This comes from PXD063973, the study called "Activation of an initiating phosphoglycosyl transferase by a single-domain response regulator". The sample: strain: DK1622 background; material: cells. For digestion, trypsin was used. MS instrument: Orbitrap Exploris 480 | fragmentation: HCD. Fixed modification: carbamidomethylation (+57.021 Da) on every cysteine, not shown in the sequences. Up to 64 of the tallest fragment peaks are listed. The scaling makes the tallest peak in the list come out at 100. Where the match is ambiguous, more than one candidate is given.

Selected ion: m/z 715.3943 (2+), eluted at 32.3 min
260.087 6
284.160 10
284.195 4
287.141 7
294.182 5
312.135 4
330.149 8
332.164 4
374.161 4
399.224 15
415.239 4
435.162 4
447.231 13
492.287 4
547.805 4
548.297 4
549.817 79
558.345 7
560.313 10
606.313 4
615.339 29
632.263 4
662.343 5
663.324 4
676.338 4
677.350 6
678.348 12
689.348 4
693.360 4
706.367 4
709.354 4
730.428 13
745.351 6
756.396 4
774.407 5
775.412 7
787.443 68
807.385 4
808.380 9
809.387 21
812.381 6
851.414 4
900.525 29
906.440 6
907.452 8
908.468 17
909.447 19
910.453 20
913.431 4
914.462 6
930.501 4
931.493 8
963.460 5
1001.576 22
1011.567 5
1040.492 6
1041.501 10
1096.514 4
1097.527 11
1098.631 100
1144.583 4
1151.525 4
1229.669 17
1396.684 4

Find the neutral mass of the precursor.
Neutral mass: 1428.774 Da; formula: (m/z − 1.00728) × 2.

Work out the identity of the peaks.
| m/z | ion |
|---|---|
| 284.195 | GLL internal |
| 330.149 | MPT internal |
| 332.164 | b3 |
| 447.231 | y4 |
| 492.287 | y10-H2O²⁺ |
| 549.817 | y11²⁺ |
| 560.313 | y5 |
| 615.339 | y12²⁺ |
| 730.428 | y7 |
| 787.443 | y8 |
| 900.525 | y9 |
| 1001.576 | y10 |
| 1098.631 | y11 |
| 1229.669 | y12 |

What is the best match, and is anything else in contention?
{"TVMPTIGGLLTGNR": "confident, 99%"}

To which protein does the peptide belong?
Demethylmenaquinone methyltransferase (ubiE, Q1D6K4), residues 166 to 179.

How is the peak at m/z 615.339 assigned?
m/z 615.339 represents y12²⁺, namely the last 12 residues (MPTIGGLLTGNR), charge 2+.

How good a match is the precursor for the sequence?
Theory gives m/z 715.3952; the error is then -1.3 ppm.